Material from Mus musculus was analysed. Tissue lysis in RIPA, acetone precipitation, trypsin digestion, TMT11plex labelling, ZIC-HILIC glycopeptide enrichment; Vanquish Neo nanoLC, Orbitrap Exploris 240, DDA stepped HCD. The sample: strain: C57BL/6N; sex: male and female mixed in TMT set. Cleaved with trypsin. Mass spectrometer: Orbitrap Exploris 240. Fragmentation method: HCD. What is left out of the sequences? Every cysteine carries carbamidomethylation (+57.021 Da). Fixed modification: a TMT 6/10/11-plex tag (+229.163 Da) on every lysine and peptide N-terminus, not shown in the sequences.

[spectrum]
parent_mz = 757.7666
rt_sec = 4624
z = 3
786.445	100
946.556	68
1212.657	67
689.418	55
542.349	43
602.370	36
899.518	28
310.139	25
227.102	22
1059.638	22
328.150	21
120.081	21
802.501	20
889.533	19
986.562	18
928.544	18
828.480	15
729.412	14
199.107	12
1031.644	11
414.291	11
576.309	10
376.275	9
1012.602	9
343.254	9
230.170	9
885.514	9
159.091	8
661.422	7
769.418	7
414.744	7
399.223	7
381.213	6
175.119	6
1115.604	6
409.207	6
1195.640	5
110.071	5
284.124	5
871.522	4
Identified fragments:
786.445 → y7
946.556 → b7
1212.657 → y11
689.418 → b4
542.349 → b3
310.139 → int(PET-H2O)
227.102 → int(PE)
1059.638 → b8
328.150 → int(PET)
120.081 → imm F
802.501 → b5
889.533 → b6
986.562 → y9
928.544 → b7-H2O
199.107 → int(PE-CO)
1031.644 → a8
414.291 → b2
576.309 → y5
343.254 → b1
230.170 → cleaved tag
885.514 → y8
661.422 → a4
769.418 → y7-NH3
399.223 → int(PLST)
175.119 → y1
1115.604 → y10
1195.640 → y11-NH3
871.522 → b6-H2O
ID: IAQFLSGIPETVPLSTVNR (99%)
Elemental formula: C100[13C]4H172N25[15N]O30 | Error: -2.5 ppm | Cleavages seen: 14 of 18 | Neutral mass: 2270.278 Da | Order not fixed by the main ion series: P13-L14, S15-N18